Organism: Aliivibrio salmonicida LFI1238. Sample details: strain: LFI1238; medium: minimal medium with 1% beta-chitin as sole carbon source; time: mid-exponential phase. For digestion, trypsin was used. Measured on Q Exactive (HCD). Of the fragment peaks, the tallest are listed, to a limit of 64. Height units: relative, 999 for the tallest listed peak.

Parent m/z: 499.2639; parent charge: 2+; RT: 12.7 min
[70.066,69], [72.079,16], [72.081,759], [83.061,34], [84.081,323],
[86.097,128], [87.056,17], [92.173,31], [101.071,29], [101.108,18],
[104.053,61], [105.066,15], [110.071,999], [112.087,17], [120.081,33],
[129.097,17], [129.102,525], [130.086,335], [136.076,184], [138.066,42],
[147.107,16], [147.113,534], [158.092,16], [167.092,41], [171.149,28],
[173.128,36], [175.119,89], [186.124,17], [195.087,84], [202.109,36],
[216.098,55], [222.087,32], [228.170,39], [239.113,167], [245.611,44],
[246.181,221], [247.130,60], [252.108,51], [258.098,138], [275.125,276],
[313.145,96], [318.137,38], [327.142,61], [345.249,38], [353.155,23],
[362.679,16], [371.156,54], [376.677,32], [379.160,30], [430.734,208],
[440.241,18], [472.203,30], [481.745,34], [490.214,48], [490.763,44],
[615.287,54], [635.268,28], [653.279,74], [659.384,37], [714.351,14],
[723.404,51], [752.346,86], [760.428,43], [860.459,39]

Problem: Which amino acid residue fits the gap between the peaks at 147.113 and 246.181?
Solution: The distance between the peaks is 99.068, which fits the residue mass of valine (V), 99.068.

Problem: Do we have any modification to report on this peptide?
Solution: No.

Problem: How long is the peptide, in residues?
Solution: It contains 8 residues.

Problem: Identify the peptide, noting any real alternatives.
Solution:
#1 HHNTYVVK - near certain

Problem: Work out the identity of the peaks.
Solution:
immonium V: 72.08
immonium K-NH3: 84.08
immonium N: 87.06
immonium K: 101.11
immonium H: 110.07
y(1)-H2O: 129.10
y(1)-NH3: 130.09
immonium Y: 136.08
y(1): 147.11
NT internal: 216.10
y(2)-H2O: 228.17
b(4)²⁺: 245.61
y(2): 246.18
a(2): 247.13
HN internal: 252.11
b(2): 275.13
b(5)-H2O²⁺: 318.14
b(5)²⁺: 327.14
y(3): 345.25
HNT internal: 353.16
b(3)-H2O: 371.16
b(6)²⁺: 376.68
NTY internal: 379.16
y(7)²⁺: 430.73
b(4)-H2O: 472.20
b(4): 490.21
b(5)-H2O: 635.27
b(5): 653.28
y(6): 723.40
b(6): 752.35
y(7): 860.46

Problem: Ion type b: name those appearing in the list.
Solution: b2, b4, b5 and b6.